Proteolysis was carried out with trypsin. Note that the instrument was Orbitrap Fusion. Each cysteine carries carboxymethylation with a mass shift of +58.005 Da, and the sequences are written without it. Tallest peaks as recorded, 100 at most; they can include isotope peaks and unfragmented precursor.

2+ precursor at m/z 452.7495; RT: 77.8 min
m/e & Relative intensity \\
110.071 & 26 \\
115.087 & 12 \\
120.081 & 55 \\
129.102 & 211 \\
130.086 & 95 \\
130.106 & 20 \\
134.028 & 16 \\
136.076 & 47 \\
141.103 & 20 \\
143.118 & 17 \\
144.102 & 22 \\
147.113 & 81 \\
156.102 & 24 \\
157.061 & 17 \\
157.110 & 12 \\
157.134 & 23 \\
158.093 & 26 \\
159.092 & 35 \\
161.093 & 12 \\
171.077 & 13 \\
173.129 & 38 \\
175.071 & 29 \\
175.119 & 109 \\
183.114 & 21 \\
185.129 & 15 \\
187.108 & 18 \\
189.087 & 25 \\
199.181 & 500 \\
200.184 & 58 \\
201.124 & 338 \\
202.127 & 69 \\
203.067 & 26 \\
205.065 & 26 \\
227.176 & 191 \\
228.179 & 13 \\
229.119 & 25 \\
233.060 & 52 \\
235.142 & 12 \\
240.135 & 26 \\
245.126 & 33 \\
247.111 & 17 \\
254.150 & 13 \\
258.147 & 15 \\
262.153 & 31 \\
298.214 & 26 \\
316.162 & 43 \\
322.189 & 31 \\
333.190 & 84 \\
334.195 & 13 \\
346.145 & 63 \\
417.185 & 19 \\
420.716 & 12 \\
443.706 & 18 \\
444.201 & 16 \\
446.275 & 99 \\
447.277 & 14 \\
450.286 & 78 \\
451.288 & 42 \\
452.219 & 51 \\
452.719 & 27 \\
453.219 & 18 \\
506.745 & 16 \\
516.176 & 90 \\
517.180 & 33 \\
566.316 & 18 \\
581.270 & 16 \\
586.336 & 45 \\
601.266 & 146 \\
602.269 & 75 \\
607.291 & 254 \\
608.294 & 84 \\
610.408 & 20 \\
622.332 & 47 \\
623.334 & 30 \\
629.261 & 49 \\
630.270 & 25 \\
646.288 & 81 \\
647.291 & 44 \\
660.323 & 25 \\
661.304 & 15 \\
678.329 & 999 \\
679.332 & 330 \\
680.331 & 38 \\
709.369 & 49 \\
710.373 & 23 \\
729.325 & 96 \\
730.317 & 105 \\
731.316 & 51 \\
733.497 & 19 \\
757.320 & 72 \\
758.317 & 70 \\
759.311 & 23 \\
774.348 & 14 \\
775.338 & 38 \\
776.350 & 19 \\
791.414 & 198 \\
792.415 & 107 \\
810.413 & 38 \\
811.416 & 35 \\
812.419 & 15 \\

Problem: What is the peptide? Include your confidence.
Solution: LLACIASR (very likely, 90%)

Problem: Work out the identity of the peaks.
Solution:
678.329	y6+
199.181	a2+
679.332	y6+ iso1
607.291	y5+
791.414	y7+
227.176	b2+
175.119	y1+
792.415	y7+ iso1
446.275	y4+
608.294	y5+ iso1
333.190	y3+
346.145	internal LAC
200.184	a2+ iso1
233.060	internal AC
316.162	y3-NH3+
680.331	y6+ iso2
245.126	y2-NH3+
262.153	y2+
298.214	b3+
205.065	internal AC-CO
158.093	y1-NH3+
660.323	y6-H2O+
157.134	internal LA-CO
417.185	internal ACIA
185.129	internal LA
661.304	y6-NH3+
447.277	y4+ iso1
334.195	y3+ iso1
228.179	b2+ iso1
157.110	y1-H2O+

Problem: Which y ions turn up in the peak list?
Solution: y1, y2, y3, y4, y5, y6 and y7.

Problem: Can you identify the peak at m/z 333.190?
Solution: m/z 333.190: y3+, the last 3 residues (ASR), charge 1+.

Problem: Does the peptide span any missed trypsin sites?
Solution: There are none.

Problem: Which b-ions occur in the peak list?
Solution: b2 and b3.